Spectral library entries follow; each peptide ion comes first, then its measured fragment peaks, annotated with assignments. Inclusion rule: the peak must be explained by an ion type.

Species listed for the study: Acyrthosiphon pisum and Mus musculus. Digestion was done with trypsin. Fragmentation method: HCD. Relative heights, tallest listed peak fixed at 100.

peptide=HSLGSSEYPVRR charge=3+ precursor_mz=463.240
110.07 (100) (imm H)
112.09 (4) (imm R-NH3)
136.08 (14) (imm Y)
171.11 (2) (internal LG)
173.13 (16) (internal SL-CO)
175.12 (19) (y1)
183.11 (2) (internal SL-H2O)
197.10 (5) (a2)
201.12 (4) (internal SL)
225.10 (12) (b2)
240.13 (4) (internal SLG-H2O)
255.66 (2) (y4-NH3++)
258.14 (2) (internal SLG)
264.17 (5) (y4++)
345.71 (12) (y5++)
457.24 (3) (p-H2O+++)
497.26 (2) (y8++)
510.31 (14) (y4-NH3)
525.77 (11) (y9++)
527.34 (6) (y4)
551.26 (2) (b6-H2O)
582.31 (14) (y10++)
616.82 (3) (y11-H2O++)
625.83 (26) (y11++)
673.38 (7) (y5-NH3)
680.30 (3) (b7-H2O)
690.40 (3) (y5)
698.31 (2) (b7)
802.42 (3) (y6-NH3)
889.45 (4) (y7-NH3)
976.49 (2) (y8-NH3)
1033.51 (9) (y9-NH3)
1050.53 (3) (y9)
Match confidence: firm

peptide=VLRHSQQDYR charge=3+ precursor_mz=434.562
110.07 (14) (imm H)
112.09 (6) (imm R-NH3)
136.08 (14) (imm Y)
157.11 (3) (y1-H2O)
158.09 (6) (y1-NH3)
175.12 (18) (y1)
185.16 (10) (a2)
216.10 (4) (internal SQ)
253.66 (5) (b4++)
270.19 (4) (internal LR)
288.17 (2) (b5-H2O++)
297.18 (4) (b5++)
321.16 (9) (y2-NH3)
338.18 (100) (y2)
352.20 (3) (b6-H2O++)
361.21 (3) (b6++)
369.26 (16) (b3)
407.25 (2) (internal LRH)
453.21 (8) (y3)
458.21 (2) (y7-H2O++)
467.21 (3) (y7++)
478.33 (5) (a4)
482.75 (3) (b8++)
506.32 (10) (b4)
536.75 (6) (y8-NH3++)
545.26 (8) (y8++)
564.24 (8) (y4-NH3)
565.36 (3) (a5)
575.34 (3) (b5-H2O)
581.27 (15) (y4)
593.29 (10) (y9-NH3++)
593.35 (6) (b5)
601.81 (19) (y9++)
692.30 (11) (y5-NH3)
709.33 (7) (y5)
721.41 (4) (b6)
779.33 (2) (y6-NH3)
796.36 (9) (y6)
933.42 (6) (y7)
Match confidence: firm

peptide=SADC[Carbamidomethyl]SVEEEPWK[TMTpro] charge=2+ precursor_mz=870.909
159.08 (6) (b2)
248.07 (4) (internal C[Carbamidomethyl]S)
259.09 (3) (internal EE)
274.10 (10) (b3)
276.06 (6) (internal DC[Carbamidomethyl])
305.21 (4) (whole tag)
345.09 (5) (internal DC[Carbamidomethyl]S-H2O)
347.10 (2) (internal ADC[Carbamidomethyl])
363.10 (3) (internal DC[Carbamidomethyl]S)
434.13 (3) (b4)
451.32 (31) (y1)
476.18 (2) (internal C[Carbamidomethyl]SVE)
503.16 (4) (b5-H2O)
521.17 (4) (b5)
602.22 (4) (b6-H2O)
637.40 (14) (y2)
734.45 (100) (y3)
845.48 (12) (y4-H2O)
863.49 (12) (y4)
974.53 (4) (y5-H2O)
992.54 (11) (y5)
1103.57 (5) (y6-H2O)
1121.58 (14) (y6)
1220.65 (4) (y7)
1307.68 (3) (y8)
Match confidence: firm

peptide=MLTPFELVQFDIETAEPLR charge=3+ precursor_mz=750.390
120.08 (70) (imm F)
173.09 (10) (internal TA)
175.12 (28) (y1)
183.15 (9) (internal PL-CO)
211.14 (7) (internal PL)
215.14 (13) (internal LT)
217.14 (56) (a2)
228.13 (10) (internal VQ)
235.11 (13) (internal FD-CO)
243.13 (10) (internal EL)
245.13 (38) (b2)
263.10 (19) (internal FD)
277.12 (12) (internal FE)
346.18 (20) (b3)
368.23 (28) (y3-NH3)
374.17 (55) (internal PFE)
385.26 (74) (y3)
391.16 (12) (internal QFD)
459.26 (8) (internal LTPF)
475.22 (13) (internal TPFE)
487.26 (45) (internal PFEL)
496.29 (7) (y4-H2O)
514.30 (32) (y4)
585.34 (39) (y5)
586.33 (14) (internal PFELV)
686.38 (84) (y6)
701.33 (11) (b6-H2O)
714.39 (8) (internal PFELVQ)
719.34 (14) (b6)
797.41 (22) (y7-H2O)
814.42 (14) (b7-H2O)
815.43 (100) (y7)
832.43 (11) (b7)
913.49 (11) (b8-H2O)
928.51 (38) (y8)
1043.54 (35) (y9)
1190.61 (32) (y10)
1318.66 (18) (y11)
1417.73 (9) (y12)
Match confidence: firm

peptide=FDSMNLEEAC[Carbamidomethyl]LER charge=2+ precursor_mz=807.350
112.09 (5) (imm R-NH3)
120.08 (68) (imm F)
158.09 (4) (y1-NH3)
175.12 (44) (y1)
191.09 (9) (internal SM-CO)
200.14 (6) (internal NL-CO)
203.07 (3) (internal DS)
219.08 (6) (internal SM)
228.13 (5) (internal NL)
235.11 (17) (a2)
246.09 (6) (internal MN)
263.10 (37) (b2)
287.14 (3) (y2-NH3)
304.16 (6) (y2)
332.12 (18) (b3-H2O)
333.12 (6) (internal SMN)
350.14 (30) (b3)
417.25 (5) (y3)
560.25 (3) (y4-NH3)
577.28 (15) (y4)
578.19 (6) (b5-NH3)
648.31 (43) (y5)
759.35 (7) (y6-H2O)
777.36 (57) (y6)
888.39 (13) (y7-H2O)
906.40 (100) (y7)
1019.48 (50) (y8)
1116.50 (17) (y9-NH3)
1133.52 (60) (y9)
1264.57 (15) (y10)
1334.57 (4) (y11-NH3)
1351.60 (21) (y11)
1466.63 (7) (y12)
Match confidence: firm